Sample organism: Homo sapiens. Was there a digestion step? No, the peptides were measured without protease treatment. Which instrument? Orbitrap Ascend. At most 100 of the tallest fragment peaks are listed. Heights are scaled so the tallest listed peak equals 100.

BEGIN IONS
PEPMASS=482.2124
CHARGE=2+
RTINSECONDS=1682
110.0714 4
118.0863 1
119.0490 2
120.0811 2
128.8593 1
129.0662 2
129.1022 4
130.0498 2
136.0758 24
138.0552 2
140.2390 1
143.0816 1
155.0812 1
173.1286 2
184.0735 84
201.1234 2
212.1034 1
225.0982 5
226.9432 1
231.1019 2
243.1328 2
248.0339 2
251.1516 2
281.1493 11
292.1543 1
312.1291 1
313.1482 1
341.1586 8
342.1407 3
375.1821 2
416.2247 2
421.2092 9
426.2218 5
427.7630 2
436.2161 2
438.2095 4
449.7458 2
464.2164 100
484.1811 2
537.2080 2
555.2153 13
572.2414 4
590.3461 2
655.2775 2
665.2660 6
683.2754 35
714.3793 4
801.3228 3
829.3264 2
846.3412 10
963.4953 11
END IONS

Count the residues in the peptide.
9 amino acid residues.

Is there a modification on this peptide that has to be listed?
The answer is no.

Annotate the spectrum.
118.0863  y1
281.1493  y2
225.0982  b2
312.1291  b3
484.1811  b5
555.2153  b6
683.2754  b7
342.1407  b7^2+
846.3412  b8
537.2080  b6-H2O
665.2660  b7-H2O
655.2775  a7
110.0714  immonium H
136.0758  immonium Y

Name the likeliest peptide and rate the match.
SHSDGAQYV
Match probability: 0.99

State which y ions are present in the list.
y1 and y2.

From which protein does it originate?
DDB1- and CUL4-associated factor 8 (DCAF8, Q5TAQ9), residues 417 to 425.

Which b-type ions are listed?
b2, b3, b5, b6, b7 and b8.